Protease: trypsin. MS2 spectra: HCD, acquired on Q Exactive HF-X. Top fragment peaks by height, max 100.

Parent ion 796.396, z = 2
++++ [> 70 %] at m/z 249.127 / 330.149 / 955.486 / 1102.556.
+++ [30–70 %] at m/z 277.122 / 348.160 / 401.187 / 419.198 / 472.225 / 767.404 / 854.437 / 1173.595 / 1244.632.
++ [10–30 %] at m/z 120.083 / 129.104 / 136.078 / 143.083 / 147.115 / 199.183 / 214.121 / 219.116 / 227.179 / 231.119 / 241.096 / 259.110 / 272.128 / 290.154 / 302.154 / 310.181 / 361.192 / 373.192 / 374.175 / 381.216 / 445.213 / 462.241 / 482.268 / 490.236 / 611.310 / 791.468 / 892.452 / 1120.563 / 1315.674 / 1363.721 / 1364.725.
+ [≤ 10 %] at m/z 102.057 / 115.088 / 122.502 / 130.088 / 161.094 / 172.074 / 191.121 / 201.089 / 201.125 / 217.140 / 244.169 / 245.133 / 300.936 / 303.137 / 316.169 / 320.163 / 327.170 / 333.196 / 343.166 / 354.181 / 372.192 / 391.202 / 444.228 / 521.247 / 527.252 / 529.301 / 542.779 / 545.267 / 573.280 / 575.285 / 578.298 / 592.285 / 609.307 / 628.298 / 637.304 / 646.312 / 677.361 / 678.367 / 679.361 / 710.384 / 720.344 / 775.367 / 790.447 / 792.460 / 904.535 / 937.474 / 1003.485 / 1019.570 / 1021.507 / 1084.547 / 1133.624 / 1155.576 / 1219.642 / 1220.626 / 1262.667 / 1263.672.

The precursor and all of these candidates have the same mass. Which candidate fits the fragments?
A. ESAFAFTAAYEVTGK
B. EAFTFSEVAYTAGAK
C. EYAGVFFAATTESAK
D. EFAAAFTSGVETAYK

Candidate D: EFAAAFTSGVETAYK. b and y ion matches: 2 for A, 4 for B, 2 for C and 18 for D.

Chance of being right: 99%
Assignments: y1 (147.115); y2 (310.181); y3 (381.216); y4 (482.268); y5 (611.310); y6 (710.384); y7 (767.404); y8 (854.437); y9 (955.486); y10 (1102.556); y11 (1173.595); y12 (1244.632); y13 (1315.674); b2 (277.122); b3 (348.160); b4 (419.198); b5 (490.236); b6 (637.304); y1-H2O (129.104); y1-NH3 (130.088); y9-H2O (937.474); y10-H2O (1084.547); y10-H2O^2 (542.779); y11-H2O (1155.576); y11-H2O^2 (578.298); b2-H2O (259.110); b3-H2O (330.149); b4-H2O (401.187); b5-H2O (472.225); b7-H2O (720.344); a1 (102.057); a2 (249.127); a3 (320.163); a4 (391.202); a5 (462.241); a6 (609.307); internal AA-CO (115.088); internal AA (143.083); internal FA-CO (191.121); internal AAA (214.121); internal FA (219.116); internal FAA (290.154); internal FAAA (361.192); immonium F (120.083); immonium Y (136.078)